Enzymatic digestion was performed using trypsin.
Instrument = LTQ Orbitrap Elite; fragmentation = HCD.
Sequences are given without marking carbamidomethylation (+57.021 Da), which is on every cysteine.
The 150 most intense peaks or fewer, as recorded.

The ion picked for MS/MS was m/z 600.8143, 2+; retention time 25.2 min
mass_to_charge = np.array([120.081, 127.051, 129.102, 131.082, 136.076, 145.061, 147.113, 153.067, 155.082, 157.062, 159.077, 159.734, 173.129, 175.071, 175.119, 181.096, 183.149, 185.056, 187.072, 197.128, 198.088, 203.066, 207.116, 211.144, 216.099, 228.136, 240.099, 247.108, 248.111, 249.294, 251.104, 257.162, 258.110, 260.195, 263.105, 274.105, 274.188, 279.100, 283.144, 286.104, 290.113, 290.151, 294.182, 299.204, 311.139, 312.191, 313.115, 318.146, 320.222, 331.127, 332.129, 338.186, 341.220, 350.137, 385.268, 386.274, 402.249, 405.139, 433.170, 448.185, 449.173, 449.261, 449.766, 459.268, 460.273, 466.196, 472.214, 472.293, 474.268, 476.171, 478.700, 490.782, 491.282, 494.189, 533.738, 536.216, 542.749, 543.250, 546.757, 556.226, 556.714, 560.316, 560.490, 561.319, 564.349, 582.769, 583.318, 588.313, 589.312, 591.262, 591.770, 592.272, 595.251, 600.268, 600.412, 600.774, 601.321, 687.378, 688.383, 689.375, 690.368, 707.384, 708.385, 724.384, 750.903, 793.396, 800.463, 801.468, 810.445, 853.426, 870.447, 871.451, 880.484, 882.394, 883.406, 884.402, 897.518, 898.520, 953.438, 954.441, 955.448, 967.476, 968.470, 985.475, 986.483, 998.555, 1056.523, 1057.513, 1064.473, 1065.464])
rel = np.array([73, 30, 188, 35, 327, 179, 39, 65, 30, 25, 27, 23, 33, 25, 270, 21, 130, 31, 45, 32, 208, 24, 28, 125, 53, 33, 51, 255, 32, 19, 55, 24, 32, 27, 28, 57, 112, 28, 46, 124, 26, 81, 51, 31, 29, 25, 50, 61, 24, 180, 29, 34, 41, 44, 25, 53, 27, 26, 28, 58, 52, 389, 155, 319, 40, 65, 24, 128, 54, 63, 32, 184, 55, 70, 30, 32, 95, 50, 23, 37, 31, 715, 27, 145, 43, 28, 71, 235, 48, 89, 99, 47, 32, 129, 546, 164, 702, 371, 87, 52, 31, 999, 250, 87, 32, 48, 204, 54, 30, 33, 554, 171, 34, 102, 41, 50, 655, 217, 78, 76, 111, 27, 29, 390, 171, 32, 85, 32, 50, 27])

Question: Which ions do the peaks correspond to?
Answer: 175.071 a2, 175.119 y1, 185.056 b2-H2O, 203.066 b2, 257.162 y2-NH3, 274.188 y2, 286.104 b3-H2O, 294.182 internal TPL-H2O, 312.191 internal TPL, 449.261 y8 2+, 449.766 y8 2+ isotope, 474.268 y4, 490.782 y9-H2O 2+, 491.282 y9-H2O 2+ isotope, 588.313 y5, 589.312 y5 isotope, 687.378 y6, 688.383 y6 isotope, 800.463 y7, 801.468 y7 isotope, 880.484 y8-NH3, 897.518 y8, 898.520 y8 isotope, 998.555 y9

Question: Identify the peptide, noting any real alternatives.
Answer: DSTPLVNAEVR (0.99)

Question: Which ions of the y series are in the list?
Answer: y1, y2, y4, y5, y6, y7, y8 and y9.

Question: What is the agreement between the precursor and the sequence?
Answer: Theoretical m/z = 600.8146, thus error = -0.5 ppm.